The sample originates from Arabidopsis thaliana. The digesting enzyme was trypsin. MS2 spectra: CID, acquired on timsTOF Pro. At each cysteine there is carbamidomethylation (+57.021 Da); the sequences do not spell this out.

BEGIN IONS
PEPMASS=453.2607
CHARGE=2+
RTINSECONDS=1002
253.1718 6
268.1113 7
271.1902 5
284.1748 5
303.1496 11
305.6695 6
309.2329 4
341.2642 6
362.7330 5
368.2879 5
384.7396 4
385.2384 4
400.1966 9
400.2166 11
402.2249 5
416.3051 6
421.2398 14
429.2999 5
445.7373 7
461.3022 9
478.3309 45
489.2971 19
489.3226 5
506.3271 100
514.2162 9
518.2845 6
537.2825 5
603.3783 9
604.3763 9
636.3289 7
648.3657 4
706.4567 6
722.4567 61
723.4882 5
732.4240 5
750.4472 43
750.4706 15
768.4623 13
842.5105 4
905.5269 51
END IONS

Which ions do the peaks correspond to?
303.1496: y2, 400.1966: y3, 636.3289: y5, 506.3271: b4, 603.3783: b5, 750.4472: b6, 253.1718: b2-NH3, 489.2971: b4-NH3, 732.4240: b6-H2O, 341.2642: a3, 478.3309: a4, 722.4567: a6

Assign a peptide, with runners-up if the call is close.
IRVHPFH (0.90)

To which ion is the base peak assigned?
m/z 506.3271 is identified as b4, representing the first 4 residues (IRVH), charge 1+.

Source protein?
Large ribosomal subunit protein uL16x (RPL10C, Q93W22), residues 89 to 95; the same sequence is also encoded elsewhere (other genes: 4).